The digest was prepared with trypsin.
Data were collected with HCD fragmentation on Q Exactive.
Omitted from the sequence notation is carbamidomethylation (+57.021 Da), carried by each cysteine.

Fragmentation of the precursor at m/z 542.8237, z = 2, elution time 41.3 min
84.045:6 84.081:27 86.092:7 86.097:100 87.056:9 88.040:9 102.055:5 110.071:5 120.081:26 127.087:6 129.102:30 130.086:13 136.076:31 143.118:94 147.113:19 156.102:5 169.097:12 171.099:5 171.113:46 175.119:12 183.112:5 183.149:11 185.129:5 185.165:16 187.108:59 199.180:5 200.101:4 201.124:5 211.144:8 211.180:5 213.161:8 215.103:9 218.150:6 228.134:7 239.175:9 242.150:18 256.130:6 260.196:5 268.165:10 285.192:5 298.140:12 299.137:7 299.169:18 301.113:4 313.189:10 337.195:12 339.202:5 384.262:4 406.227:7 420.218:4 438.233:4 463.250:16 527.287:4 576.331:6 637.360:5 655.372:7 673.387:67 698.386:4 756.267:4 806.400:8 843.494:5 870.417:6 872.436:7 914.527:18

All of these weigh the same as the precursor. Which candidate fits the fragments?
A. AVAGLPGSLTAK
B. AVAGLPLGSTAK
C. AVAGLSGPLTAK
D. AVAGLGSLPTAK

B = AVAGLPLGSTAK. Matching the b and y ions to the spectrum gives 10 for A, 12 for B, 9 for C and 9 for D.

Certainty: 0.99
Ion assignments:
84.08 → immonium K-NH3
86.10 → immonium L/I
129.10 → y1-H2O
130.09 → y1-NH3
143.12 → a2
147.11 → y1
171.11 → b2
183.15 → int(LP-CO)
201.12 → y2-NH3
211.14 → int(LP)
218.15 → y2
228.13 → int(VAG)
242.15 → b3
268.17 → int(GLP)
299.17 → b4
337.20 → y7++
339.20 → int(AGLP)
406.23 → y4
463.25 → y5
576.33 → y6
655.37 → y7-H2O
673.39 → y7
843.49 → y9
914.53 → y10